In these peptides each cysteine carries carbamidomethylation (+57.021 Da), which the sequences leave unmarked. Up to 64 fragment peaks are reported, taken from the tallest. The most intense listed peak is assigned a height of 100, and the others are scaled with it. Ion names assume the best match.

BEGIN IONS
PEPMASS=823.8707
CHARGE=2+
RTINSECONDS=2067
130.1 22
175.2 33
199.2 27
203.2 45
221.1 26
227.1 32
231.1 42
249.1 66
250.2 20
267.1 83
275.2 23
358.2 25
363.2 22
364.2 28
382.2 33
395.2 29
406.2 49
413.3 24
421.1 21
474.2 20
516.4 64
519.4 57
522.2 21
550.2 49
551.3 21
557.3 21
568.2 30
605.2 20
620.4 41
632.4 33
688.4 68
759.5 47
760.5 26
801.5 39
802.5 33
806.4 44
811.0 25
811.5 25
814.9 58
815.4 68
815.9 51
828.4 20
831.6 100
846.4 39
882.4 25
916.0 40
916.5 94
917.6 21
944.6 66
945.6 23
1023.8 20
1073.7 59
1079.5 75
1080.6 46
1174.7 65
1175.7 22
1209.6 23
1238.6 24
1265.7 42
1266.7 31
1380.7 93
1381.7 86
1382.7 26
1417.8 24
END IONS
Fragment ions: 175.2 y1, 516.4 y4, 688.4 y6, 801.5 y7, 916.5 y8, 1079.5 y9, 1265.7 y11, 1380.7 y12, 759.5 y13(2+), 267.1 b2, 382.2 b3, 568.2 b5, 846.4 b7, 249.1 b2-H2O, 364.2 b3-H2O, 421.1 b4-H2O, 550.2 b5-H2O, 828.4 b7-H2O, 814.9 prec-H2O(2+), 551.3 b5-H2O M+1, 917.6 y8 M+1, 1080.6 y9 M+1, 1266.7 y11 M+1, 1381.7 y12 M+1
Plausible peptides:
#1 EHDGEYDLGDLLDR 0.99
PTMs: none
Elemental formula: C69H103N19O28
Error: +2.9 ppm
Backbone bonds with an ion: 9 of 13
Organism: Nitrosopumilus maritimus
Precursor neutral mass: 1645.727 Da
Residues the ladder does not order: G4-E5, G9-D10, L11-D13

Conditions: Source organism: Nitrosopumilus maritimus SCM1. Experimental condition: strain: SCM1; material: whole cells; medium: trace metal clean medium with 1 mM ammonia. Cleaved with trypsin. The instrument in this experiment was Orbitrap Fusion. Low-resolution MS/MS; allow 0.5 m/z on fragment masses.